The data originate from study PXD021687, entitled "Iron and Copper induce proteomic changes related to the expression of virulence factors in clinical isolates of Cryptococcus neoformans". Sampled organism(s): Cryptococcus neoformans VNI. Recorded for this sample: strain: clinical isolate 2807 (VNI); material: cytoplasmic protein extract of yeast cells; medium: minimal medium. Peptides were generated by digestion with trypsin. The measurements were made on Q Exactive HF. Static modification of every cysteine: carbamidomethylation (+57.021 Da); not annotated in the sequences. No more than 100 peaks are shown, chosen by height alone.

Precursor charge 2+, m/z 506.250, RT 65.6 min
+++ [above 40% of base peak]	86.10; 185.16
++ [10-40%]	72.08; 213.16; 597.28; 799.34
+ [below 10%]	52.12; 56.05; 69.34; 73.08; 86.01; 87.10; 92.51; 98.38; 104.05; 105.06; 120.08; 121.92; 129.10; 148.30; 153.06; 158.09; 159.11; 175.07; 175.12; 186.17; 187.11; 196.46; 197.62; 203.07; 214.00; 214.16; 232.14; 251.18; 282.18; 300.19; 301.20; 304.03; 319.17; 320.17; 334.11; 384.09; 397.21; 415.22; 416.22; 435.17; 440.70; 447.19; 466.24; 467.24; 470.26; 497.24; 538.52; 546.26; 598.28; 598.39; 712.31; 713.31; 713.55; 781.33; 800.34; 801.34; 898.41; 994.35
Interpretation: LVSDMFSGR (almost certain)
Modifications: none
Molecular formula: C43H70N12O14S
Calculated monoisotopic mass: 1010.4855 Da
Intensity explained: 97%
Bond coverage: 8 of 8
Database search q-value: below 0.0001
Measured neutral mass: 1010.485 Da
Peak identities: 185.16 (a2) | 86.10 (Imm-L/I) | 213.16 (b2) | 799.34 (y7) | 72.08 (Imm-V) | 597.28 (y5) | 466.24 (y4) | 800.34 (y7 iso1) | 186.17 (a2 iso1) | 712.31 (y6) | 319.17 (y3) | 214.16 (b2 iso1) | 300.19 (b3) | 598.28 (y5 iso1) | 467.24 (y4 iso1) | 104.05 (Imm-M) | 203.07 (int. SD) | 801.34 (y7 iso2) | 898.41 (y8) | 232.14 (y2) | 187.11 (int. VS) | 415.22 (b4) | 87.10 (Imm-L/I iso1) | 713.31 (y6 iso1) | 497.24 (prec-H2O++) | 334.11 (int. SDM) | 175.12 (y1) | 397.21 (b4-H2O) | 546.26 (b5) | 440.70 (y8-H2O++) | 781.33 (y7-H2O) | 320.17 (y3 iso1) | 175.07 (int. SD-CO) | 120.08 (Imm-F) | 416.22 (b4 iso1) | 301.20 (b3 iso1) | 158.09 (y1-NH3) | 73.08 (Imm-V iso1) | 282.18 (b3-H2O) | 159.11 (int. VS-CO)